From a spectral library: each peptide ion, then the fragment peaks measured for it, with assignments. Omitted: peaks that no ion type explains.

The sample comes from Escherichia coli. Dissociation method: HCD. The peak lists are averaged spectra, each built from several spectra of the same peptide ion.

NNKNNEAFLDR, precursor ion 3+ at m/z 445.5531
102.055 44 immonium E
112.087 9 immonium R-NH3
120.081 83 immonium F
158.092 13 y1-NH3
175.119 99 y1
212.067 9 b2-NH3
229.093 10 b2
273.119 13 y2-NH3
275.653 6 y4++
290.146 25 y2
340.162 8 b3-NH3
386.204 7 y3-NH3
403.230 65 y3
454.206 6 b4-NH3
471.232 5 b4
533.267 22 y4-NH3
550.299 100 y4
568.247 9 b5-NH3
585.274 10 b5
621.335 56 y5
697.289 7 b6-NH3
714.315 6 b6
750.379 6 y6
864.421 8 y7
978.464 7 y8
Estimated confidence: 99%

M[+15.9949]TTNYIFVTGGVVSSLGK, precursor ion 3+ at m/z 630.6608
120.081 23 immonium F
129.103 20 y1-H2O
130.087 8 y1-NH3
136.076 18 immonium Y
147.113 11 y1
171.113 3 internal-LG
185.093 12 b2-CH4SO
186.124 5 y2-H2O
203.103 10 internal-TT
204.135 10 y2
214.119 4 internal-GGV
250.120 17 internal-NY-CO
277.155 3 internal-YI
278.115 14 internal-NY
299.136 14 internal-TTN-H2O
317.147 30 internal-TTN
317.219 6 y3
379.162 7 internal-TNY
391.199 13 internal-NYI
404.251 9 y4
480.211 42 internal-TTNY
491.284 23 y5
538.267 4 internal-NYIF
590.354 15 y6
746.445 9 y8
803.465 33 y9
904.514 56 y10
1003.582 39 y11
1132.639 4 y12-H2O
1150.652 100 y12
1263.727 32 y13
1426.803 9 y14
Estimated confidence: 99%

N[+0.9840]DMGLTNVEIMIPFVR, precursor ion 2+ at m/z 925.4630
143.118 3 internal-GL-CO
171.113 4 internal-GL
175.119 22 y1
189.069 4 internal-MG
197.128 4 internal-LT-H2O
215.139 5 internal-LT
216.098 5 internal-TN
231.061 9 b2
243.134 3 internal-EI
272.160 4 internal-GLT
302.152 5 internal-MGL
304.096 4 internal-DMG
315.167 3 internal-TNV
401.112 5 b4-H2O
419.123 18 b4
444.208 5 internal-TNVE
501.283 12 y4-NH3
504.212 12 a5
518.308 100 y4
532.206 12 b5
615.243 8 b6-H2O
631.393 21 y5
633.255 8 b6
729.281 4 b7-H2O
762.433 37 y6
828.353 5 b8-H2O
829.346 6 b8-NH3
846.369 8 b8
875.517 33 y7
986.544 4 y8-H2O
1004.559 78 y8
1103.629 28 y9
1200.644 4 y10-NH3
1217.671 39 y10
1318.719 57 y11
1431.801 7 y12
1488.823 15 y13
Estimated confidence: 99%